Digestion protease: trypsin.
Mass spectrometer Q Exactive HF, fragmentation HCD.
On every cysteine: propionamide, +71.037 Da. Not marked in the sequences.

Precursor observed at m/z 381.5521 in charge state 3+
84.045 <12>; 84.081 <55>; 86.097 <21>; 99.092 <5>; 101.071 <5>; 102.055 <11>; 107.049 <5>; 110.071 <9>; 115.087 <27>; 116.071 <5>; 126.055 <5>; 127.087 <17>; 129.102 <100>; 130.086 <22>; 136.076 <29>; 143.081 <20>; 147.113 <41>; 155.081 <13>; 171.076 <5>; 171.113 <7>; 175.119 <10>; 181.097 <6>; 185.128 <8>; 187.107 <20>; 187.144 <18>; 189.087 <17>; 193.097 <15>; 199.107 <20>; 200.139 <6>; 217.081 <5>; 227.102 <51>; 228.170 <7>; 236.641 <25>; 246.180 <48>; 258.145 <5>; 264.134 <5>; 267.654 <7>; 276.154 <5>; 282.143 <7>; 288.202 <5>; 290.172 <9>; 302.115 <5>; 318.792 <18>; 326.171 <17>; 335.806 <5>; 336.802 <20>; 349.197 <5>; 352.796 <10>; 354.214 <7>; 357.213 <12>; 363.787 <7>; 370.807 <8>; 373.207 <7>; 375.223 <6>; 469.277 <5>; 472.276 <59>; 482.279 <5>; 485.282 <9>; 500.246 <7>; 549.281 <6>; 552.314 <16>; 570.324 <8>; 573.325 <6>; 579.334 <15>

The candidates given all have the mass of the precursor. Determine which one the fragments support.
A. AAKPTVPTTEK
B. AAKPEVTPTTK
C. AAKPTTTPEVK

C, namely AAKPTTTPEVK. The b and y ion matches total 4 for A, 3 for B and 9 for C.

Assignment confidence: secure
Peak annotations: y1 147.113; y2 246.180; y3 375.223; y4 472.276; y4^2 236.641; y5 573.325; b2 143.081; b5 469.277; b6 570.324; y1-H2O 129.102; y1-NH3 130.086; y2-H2O 228.170; y3-H2O 357.213; b3-H2O^2 127.087; b6-H2O 552.314; a2 115.087; internal PEV 326.171; E-H2O immonium 84.045; K-NH3 immonium 84.081; E immonium 102.055